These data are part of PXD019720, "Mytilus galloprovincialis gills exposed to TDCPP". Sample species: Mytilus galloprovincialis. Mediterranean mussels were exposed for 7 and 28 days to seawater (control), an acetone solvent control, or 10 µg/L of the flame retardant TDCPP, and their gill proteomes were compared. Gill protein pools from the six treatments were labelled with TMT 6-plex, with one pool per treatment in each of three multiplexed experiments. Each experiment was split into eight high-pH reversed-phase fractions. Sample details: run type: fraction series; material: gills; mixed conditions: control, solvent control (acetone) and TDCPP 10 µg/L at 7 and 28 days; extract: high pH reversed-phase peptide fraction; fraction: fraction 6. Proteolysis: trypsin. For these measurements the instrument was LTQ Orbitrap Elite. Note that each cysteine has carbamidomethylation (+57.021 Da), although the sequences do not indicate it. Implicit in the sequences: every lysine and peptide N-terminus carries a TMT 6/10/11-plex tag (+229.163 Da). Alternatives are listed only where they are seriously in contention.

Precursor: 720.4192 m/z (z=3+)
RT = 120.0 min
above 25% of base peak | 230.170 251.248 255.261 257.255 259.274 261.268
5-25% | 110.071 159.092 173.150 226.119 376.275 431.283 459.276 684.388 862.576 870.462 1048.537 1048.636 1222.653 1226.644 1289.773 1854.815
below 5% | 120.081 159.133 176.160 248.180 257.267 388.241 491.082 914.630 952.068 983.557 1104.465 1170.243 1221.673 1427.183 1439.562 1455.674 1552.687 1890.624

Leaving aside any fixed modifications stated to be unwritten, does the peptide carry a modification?
No, none.

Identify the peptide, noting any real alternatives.
TGAPQWLQDAEKK
Certainty: 99%

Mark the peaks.
y(1) = 376.28 | y(3) = 862.58 | y(5) = 1048.64 | y(7) = 1289.77 | b(2) = 388.24 | b(3) = 459.28 | b(5) = 684.39 | b(6) = 870.46 | b(7) = 983.56 | b(9) = 1226.64 | a(3) = 431.28 | immonium W = 159.09 | cleaved tag = 230.17

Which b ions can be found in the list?
b2, b3, b5, b6, b7 and b9.

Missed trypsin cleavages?
1: after K12.

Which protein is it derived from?
NADPH-dependent FMN reductase-like domain-containing protein (MGAL_10B064152, A0A8B6DJF1), residues 82 to 94.